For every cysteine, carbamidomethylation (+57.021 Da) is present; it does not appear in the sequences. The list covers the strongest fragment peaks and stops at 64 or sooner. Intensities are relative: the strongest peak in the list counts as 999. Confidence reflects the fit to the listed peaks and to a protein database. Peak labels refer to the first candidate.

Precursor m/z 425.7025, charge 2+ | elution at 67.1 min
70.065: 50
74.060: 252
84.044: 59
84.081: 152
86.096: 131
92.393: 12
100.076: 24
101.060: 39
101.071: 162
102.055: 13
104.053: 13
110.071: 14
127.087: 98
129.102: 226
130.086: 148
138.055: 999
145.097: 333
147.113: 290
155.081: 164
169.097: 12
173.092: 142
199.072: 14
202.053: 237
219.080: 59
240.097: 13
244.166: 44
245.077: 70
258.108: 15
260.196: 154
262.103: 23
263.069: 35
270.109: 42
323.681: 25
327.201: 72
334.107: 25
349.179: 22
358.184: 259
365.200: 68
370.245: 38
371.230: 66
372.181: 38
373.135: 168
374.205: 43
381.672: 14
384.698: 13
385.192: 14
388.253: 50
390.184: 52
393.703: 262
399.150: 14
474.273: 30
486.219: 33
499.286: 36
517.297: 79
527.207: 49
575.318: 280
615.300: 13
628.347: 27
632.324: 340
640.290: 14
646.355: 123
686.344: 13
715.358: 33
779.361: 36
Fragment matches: {"147.113": "y1 +K", "260.196": "y2 +I", "388.253": "y3 +Q", "517.297": "y4 +E", "632.324": "y5 +D", "779.361": "y6 +M[Oxidation]", "390.184": "y6^2", "219.080": "b2 +AM[Oxidation]", "334.107": "b3 +D", "129.102": "y1-H2O", "130.086": "y1-NH3", "370.245": "y3-H2O", "371.230": "y3-NH3", "499.286": "y4-H2O", "615.300": "y5-NH3", "715.358": "y6-CH4SO", "358.184": "y6-CH4SO^2", "381.672": "y6-NH3^2", "155.081": "b2-CH4SO", "270.109": "b3-CH4SO", "399.150": "b4-CH4SO", "527.207": "b5-CH4SO", "640.290": "b6-CH4SO", "393.703": "precursor-CH4SO^2", "373.135": "int(DEQ)", "486.219": "int(DEQI)", "84.044": "imm(E-H2O)", "84.081": "imm(K-NH3)", "86.096": "imm(L/I)", "101.071": "imm(Q)", "102.055": "imm(E)", "104.053": "imm(M)"}
Rank 1: AM[Oxidation]DEQIK (50%) / AM[Oxidation]DEQLK (50%)
Leucine and isoleucine cannot be told apart here.
Neutral mass: 849.390 Da

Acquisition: Sample details: organism: Helicobacter pylori. The enzyme used for digestion was trypsin.